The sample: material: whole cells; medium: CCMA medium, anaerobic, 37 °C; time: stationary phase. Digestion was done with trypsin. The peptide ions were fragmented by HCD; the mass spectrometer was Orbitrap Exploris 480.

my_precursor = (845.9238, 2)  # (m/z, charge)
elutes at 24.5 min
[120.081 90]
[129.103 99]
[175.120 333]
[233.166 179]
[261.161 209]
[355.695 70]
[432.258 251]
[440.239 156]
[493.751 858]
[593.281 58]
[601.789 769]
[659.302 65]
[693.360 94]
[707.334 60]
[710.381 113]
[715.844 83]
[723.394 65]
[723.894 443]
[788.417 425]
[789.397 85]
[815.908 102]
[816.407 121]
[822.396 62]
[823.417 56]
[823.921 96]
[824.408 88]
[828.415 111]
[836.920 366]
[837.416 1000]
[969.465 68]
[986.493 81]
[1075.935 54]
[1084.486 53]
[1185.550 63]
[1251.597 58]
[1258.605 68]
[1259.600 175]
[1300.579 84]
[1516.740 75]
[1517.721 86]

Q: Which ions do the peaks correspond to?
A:
ion	m/z
y1 +R	175.120
y3 +HQ	440.239
y6 +GGR	710.381
y8 +FE	986.493
y8^2	493.751
y10^2 +TD	601.789
y11^2 +D	659.302
y12^2 +L	715.844
b2 +LF	261.161
b11	1251.597
y6-17	693.360
y7-17	822.396
y8-17	969.465
y9-17	1084.486
y10-17	1185.550
y10-17^2	593.281
y11-17	1300.579
y12-17^2	707.334
a2	233.166
parent-18^2	836.920
parent-17^2	837.416
imm(F)	120.081

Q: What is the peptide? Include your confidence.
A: LFLDTDFEGGRHQR (prob. 99%)

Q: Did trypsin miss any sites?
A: The missed-cleavage count is 1, with no cut after R11.

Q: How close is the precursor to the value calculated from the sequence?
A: Since the calculated m/z is 845.9184, the error works out to +6.3 ppm.